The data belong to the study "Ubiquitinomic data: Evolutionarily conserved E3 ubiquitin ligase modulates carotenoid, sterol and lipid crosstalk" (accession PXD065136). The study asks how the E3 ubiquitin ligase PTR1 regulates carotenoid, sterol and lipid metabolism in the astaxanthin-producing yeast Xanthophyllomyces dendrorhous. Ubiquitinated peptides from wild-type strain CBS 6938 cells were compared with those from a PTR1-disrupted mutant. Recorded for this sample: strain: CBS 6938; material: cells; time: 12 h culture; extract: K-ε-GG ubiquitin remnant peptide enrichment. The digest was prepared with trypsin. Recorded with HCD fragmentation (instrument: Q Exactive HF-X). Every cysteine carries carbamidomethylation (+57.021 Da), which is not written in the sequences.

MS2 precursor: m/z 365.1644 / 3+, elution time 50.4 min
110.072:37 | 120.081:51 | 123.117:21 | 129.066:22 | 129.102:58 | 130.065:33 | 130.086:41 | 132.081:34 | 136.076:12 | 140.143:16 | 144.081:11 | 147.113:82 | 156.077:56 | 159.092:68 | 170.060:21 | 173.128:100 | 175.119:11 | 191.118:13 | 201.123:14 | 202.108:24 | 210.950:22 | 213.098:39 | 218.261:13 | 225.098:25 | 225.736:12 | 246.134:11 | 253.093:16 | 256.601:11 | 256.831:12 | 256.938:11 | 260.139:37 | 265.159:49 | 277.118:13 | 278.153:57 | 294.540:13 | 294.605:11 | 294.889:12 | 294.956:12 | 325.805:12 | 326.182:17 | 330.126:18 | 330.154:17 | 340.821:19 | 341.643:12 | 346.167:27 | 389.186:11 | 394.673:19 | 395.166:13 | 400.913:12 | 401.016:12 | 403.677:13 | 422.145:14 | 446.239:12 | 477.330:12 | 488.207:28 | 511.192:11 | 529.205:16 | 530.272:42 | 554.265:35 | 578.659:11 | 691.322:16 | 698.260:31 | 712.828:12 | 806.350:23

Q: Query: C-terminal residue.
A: Lysine, K.

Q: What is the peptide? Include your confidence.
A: TWDHFEMK
Match confidence: 99%
Other candidates: none

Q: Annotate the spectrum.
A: 110.072 is imm H, 120.081 is imm F, 129.102 is y1-18, 130.086 is y1-17, 147.113 is y1, 159.092 is imm W, 260.139 is a2, 278.153 is y2, 346.167 is y5^2, 389.186 is y3-18, 394.673 is y6-18^2, 395.166 is y6-17^2, 403.677 is y6^2, 488.207 is y7-17^2, 529.205 is int DHFE, 554.265 is y4, 691.322 is y5, 806.350 is y6

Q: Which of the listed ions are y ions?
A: y1, y2, y4, y5 and y6.